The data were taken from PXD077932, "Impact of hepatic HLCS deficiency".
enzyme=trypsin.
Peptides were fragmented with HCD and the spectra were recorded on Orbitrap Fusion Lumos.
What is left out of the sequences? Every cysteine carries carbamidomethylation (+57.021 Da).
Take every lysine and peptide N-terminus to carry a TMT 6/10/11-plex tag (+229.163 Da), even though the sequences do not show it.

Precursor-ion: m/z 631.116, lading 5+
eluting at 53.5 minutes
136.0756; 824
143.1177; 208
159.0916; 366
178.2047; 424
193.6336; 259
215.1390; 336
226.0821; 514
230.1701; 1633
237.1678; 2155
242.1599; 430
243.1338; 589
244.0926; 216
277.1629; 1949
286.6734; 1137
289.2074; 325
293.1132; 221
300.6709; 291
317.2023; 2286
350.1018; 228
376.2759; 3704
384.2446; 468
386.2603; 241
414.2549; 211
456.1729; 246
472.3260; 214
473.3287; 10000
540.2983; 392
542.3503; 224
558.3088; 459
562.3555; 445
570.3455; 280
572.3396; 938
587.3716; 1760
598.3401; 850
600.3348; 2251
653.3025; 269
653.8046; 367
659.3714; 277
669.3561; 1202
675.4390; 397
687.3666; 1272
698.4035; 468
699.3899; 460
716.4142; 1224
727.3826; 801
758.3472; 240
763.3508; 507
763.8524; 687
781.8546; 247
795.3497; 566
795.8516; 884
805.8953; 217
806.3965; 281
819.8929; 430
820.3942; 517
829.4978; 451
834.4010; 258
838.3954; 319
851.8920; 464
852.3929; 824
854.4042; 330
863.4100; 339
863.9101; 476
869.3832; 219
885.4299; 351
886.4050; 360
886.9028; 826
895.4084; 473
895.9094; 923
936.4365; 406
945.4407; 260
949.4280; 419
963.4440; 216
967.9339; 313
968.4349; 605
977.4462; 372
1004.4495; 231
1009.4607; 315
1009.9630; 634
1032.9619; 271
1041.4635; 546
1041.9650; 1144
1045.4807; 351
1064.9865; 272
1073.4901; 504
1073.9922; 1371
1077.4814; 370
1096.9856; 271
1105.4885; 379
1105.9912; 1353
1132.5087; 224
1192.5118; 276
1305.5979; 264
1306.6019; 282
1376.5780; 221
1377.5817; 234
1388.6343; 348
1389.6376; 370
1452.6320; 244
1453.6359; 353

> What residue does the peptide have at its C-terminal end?
K, lysine.

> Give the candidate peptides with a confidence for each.
- SPWSM(ox)DENLM(ox)HISYEAGILENPK, probability 0.99

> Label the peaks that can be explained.
376.28 [y1+] | 473.33 [y2+] | 237.17 [y2++] | 587.37 [y3+] | 716.41 [y4+] | 829.50 [y5+] | 317.20 [b1+] | 414.25 [b2+] | 600.33 [b3+] | 687.37 [b4+] | 834.40 [b5+] | 949.43 [b6+] | 1192.51 [b8+] | 1305.60 [b9+] | 1452.63 [b10+] | 795.35 [b11++] | 851.89 [b12++] | 895.41 [b13++] | 1041.46 [b15++] | 1105.49 [b17++] | 1388.63 [b22++] | 570.35 [y3-NH3+] | 698.40 [y4-H2O+] | 699.39 [y4-NH3+] | 669.36 [b4-H2O+] | 885.43 [b6-CH4SO+] | 886.41 [b13-H2O++] | 886.90 [b13-NH3++] | 967.93 [b14-H2O++] | 968.43 [b14-NH3++] | 1096.99 [b17-NH3++] | 289.21 [a1+] | 386.26 [a2+] | 572.34 [a3+] | 659.37 [a4+] | 215.14 [int(LE-CO)] | 226.08 [int(EN-H2O)] | 243.13 [int(LE)] | 244.09 [int(EN)] | 293.11 [int(YE)] | 350.10 [int(SM(ox)D)] | 136.08 [imm. Y] | 159.09 [imm. W] | 230.17 [whole tag] | 795.85 [b11++ isotope] | 852.39 [b12++ isotope] | 895.91 [b13++ isotope] | 1041.97 [b15++ isotope] | 1306.60 [b9+ isotope] | 1453.64 [b10+ isotope]

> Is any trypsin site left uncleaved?
No, none.

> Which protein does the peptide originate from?
Argininosuccinate synthase (Ass1, P16460), residues 177 to 199.

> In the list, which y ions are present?
y1, y2, y3, y4 and y5.

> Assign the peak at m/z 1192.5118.
At m/z 1192.5118 the ion is b8+, which denotes the first 8 residues (SPWSMDEN), charge 1+.